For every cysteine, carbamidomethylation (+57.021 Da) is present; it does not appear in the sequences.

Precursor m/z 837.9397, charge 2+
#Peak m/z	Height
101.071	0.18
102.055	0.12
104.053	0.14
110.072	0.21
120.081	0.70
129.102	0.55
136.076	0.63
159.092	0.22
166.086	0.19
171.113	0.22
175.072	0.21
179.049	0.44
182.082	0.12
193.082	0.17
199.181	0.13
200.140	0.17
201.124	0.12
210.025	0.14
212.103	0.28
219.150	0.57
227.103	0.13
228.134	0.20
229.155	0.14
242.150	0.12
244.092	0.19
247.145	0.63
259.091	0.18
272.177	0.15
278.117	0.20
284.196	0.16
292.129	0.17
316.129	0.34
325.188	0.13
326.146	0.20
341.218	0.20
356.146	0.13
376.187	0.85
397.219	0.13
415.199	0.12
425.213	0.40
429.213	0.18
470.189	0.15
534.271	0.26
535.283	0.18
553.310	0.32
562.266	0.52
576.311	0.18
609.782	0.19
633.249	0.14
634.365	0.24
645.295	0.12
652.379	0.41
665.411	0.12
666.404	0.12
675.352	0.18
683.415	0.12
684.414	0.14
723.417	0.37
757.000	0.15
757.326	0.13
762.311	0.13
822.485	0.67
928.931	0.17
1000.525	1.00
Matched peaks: 102.055 imm(E); 120.081 imm(F); 159.092 imm(W); 179.049 y1+; 219.150 a2+; 247.145 b2+; 278.117 y2+; 325.188 int IPN; 326.146 int PNN; 376.187 b3+; 415.199 int VEW; 425.213 int PNNV; 429.213 int EWI; 534.271 a4+; 553.310 int PNNVK; 562.266 b4+; 652.379 int PNNVKV; 675.352 b5+; 1000.525 y9+
Proposed peptide: FVEWIPNNVKVAVC - secure
Mods: only the fixed ones
Monoisotopic mass: 1673.8599 Da
Error: +2.9 ppm
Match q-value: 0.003
Measured neutral mass: 1673.865 Da

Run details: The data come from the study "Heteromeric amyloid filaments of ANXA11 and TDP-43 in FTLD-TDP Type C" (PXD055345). The specimen is from Homo sapiens. Recorded for this sample: material: prefrontal cortex, sarkosyl-insoluble filament extract; clinical group: FTLD-TDP type C; extract: sarkosyl-insoluble, chymotrypsin digest; fraction: 3. Proteolytic enzyme: chymotrypsin. Instrument: Q Exactive Plus, HCD.